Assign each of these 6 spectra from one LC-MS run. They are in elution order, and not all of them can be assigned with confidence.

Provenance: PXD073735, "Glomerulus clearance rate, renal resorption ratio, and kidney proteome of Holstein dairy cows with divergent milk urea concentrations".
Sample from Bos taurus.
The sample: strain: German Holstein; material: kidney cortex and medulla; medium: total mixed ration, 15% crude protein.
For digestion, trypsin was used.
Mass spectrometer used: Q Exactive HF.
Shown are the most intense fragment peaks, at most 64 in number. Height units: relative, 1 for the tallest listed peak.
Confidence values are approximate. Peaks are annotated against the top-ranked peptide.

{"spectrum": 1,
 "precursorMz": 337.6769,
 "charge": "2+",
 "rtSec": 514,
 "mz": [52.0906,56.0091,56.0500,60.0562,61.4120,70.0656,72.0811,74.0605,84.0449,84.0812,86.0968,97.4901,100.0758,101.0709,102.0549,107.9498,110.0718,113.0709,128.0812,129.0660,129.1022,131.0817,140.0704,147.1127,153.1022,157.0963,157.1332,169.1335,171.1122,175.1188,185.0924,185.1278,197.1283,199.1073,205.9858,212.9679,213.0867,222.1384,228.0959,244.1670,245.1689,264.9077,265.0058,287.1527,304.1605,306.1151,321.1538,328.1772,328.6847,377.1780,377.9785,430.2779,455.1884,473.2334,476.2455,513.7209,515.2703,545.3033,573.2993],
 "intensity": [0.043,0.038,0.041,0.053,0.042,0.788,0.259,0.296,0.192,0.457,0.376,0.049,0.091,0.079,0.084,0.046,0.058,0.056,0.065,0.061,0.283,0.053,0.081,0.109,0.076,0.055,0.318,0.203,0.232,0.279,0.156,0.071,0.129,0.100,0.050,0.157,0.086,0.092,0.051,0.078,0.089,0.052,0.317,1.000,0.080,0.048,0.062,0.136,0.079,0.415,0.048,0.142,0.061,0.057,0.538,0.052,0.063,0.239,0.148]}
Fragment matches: no ion series assigned
Top candidate: none found

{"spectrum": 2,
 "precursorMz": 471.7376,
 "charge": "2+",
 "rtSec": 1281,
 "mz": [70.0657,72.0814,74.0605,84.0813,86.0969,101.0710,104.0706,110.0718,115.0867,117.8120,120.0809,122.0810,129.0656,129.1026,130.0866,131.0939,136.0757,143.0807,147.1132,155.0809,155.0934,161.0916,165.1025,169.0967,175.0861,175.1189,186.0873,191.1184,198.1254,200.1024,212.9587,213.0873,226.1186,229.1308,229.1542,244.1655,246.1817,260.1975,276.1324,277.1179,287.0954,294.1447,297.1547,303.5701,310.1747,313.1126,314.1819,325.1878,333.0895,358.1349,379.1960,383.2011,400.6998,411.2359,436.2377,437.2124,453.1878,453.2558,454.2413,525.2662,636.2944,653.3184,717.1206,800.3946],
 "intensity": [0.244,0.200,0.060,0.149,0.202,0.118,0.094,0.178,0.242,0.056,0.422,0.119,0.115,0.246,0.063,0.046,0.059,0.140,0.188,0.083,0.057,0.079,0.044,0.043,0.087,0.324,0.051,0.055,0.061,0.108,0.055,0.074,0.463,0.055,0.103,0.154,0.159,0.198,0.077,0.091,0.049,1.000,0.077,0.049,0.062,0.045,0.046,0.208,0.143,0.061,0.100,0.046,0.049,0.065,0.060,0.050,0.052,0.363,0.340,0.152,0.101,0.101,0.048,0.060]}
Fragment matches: 84.0813: imm. K-NH3, 101.0710: imm. Q, 115.0867: a2, 120.0809: imm. F, 129.1026: y1-H2O, 130.0866: y1-NH3, 136.0757: imm. Y, 143.0807: b2, 147.1132: y1, 310.1747: y2, 400.6998: y6^2, 525.2662: y4, 636.2944: y5-NH3, 653.3184: y5, 800.3946: y6
Top candidate: AAFQSQYK (80%)

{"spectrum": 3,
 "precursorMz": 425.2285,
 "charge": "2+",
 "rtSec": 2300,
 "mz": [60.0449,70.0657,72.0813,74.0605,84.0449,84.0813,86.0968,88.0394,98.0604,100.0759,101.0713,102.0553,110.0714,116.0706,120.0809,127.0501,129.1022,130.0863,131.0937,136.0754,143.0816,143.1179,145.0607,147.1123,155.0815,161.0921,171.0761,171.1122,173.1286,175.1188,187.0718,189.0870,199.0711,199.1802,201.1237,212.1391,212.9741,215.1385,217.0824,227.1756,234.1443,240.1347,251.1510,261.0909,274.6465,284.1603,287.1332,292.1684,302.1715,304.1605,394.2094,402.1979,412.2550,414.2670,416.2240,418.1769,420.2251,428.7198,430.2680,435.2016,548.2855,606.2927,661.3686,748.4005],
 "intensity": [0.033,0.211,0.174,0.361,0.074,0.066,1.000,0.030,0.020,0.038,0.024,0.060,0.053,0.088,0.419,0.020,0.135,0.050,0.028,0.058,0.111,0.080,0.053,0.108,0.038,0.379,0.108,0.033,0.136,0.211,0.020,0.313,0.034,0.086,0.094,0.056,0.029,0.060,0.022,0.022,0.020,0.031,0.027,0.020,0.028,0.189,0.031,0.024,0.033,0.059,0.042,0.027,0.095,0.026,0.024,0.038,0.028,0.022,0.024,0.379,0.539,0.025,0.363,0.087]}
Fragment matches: no ion series assigned
Top candidate: unidentified

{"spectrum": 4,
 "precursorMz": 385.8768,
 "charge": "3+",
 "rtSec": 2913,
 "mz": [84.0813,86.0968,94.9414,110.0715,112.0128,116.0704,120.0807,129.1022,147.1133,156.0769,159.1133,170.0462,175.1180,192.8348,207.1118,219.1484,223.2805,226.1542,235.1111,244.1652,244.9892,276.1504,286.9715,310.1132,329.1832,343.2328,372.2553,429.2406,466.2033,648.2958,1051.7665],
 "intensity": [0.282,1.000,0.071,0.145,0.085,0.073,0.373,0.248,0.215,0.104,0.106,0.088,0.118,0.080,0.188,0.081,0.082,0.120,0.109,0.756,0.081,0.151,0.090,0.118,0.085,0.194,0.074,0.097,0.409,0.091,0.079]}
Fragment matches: no ion series assigned
Top candidate: no confident match

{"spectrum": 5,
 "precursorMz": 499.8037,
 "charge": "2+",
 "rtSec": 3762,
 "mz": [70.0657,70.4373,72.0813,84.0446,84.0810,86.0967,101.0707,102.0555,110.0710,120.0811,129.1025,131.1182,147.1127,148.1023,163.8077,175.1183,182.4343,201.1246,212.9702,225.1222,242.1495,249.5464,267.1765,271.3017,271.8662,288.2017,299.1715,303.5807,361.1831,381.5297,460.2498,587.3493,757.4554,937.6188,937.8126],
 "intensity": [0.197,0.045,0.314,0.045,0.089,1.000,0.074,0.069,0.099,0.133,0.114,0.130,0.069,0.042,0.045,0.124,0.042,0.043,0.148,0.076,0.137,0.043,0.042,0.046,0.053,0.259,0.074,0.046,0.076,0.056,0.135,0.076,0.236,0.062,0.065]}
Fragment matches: 84.0446: imm. Q-NH3, 86.0967: imm. L/I, 101.0707: imm. Q, 175.1183: y1, 225.1222: b2-NH3, 242.1495: b2, 288.2017: y2, 299.1715: b3, 587.3493: y5, 757.4554: y7
Top candidate: LQGILADLR (85%)
PTMs: none; Theoretical neutral mass: 997.5920 Da; Mass error: +0.8 ppm; Residues whose order the peaks leave open: L1-Q2, L5-D7

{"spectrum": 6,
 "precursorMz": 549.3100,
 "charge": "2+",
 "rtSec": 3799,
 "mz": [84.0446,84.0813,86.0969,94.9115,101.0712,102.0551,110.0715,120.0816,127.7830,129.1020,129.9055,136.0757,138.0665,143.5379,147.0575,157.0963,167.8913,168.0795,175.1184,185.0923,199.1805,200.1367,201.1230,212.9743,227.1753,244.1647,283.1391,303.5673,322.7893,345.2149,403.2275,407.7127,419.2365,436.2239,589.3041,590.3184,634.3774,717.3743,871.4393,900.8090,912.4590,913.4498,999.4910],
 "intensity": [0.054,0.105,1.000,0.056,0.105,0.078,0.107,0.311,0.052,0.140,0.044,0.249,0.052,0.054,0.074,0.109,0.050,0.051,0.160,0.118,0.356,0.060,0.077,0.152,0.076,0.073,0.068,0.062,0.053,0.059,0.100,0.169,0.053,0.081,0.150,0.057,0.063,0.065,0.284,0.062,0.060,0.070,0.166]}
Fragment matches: 84.0446: imm. Q-NH3, 86.0969: imm. L/I, 101.0712: imm. Q, 175.1184: y1, 199.1805: a2, 227.1753: b2, 283.1391: int GPQ, 403.2275: y3, 407.7127: y6^2, 436.2239: y7^2, 589.3041: y4, 717.3743: y5, 871.4393: y7
Top candidate: LLGPQWLDR (95%)
PTMs: none; Theoretical neutral mass: 1096.6029 Da; Mass error: +2.3 ppm; Residues whose order the peaks leave open: L7-D8